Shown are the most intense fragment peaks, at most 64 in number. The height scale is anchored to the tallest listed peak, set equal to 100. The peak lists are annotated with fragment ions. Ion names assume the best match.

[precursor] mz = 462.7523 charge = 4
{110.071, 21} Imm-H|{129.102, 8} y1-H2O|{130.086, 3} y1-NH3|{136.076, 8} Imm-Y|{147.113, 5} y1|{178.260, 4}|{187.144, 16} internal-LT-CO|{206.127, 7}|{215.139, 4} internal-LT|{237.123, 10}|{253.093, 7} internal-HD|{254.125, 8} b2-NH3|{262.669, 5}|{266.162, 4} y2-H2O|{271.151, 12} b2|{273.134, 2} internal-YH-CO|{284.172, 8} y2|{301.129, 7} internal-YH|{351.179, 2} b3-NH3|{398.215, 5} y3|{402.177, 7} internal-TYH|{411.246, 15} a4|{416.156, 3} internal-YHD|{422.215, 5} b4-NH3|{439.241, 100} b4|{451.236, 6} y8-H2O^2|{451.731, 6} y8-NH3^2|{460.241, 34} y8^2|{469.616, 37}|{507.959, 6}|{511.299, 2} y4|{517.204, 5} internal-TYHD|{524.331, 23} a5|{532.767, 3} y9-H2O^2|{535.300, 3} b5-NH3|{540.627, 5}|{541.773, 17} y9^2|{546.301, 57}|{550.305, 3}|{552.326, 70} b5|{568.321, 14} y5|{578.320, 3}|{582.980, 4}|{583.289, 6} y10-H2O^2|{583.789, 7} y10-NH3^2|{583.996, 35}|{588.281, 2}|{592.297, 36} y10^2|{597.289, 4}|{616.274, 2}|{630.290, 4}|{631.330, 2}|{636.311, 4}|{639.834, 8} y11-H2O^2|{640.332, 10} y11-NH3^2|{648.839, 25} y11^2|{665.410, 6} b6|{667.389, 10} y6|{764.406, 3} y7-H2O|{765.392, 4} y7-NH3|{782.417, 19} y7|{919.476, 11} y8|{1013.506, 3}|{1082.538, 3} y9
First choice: NRPAILTYHDVGLNHK - 99%
Modified residues: none
Precursor mass error: -0.1 ppm
Matched intensity: 75%
Bonds covered: 13 of 15
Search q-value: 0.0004
Source protein: Protein NDRG4 (NDRG4, Q9ULP0)
Location: 29-44
Species: Homo sapiens
Observed mass: 1846.980 Da
Residues the ladder does not order: N1-R2, P3-A4

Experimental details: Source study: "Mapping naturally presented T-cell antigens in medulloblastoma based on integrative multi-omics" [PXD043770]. Organism(s): Homo sapiens. Sample conditions: material: brain tumor tissue; clinical group: medulloblastoma; extract: HLA class II immunoprecipitation (Tü39 and L243). Proteolytic digestion was not part of the sample preparation. MS2 spectra: HCD, acquired on Orbitrap Fusion Lumos.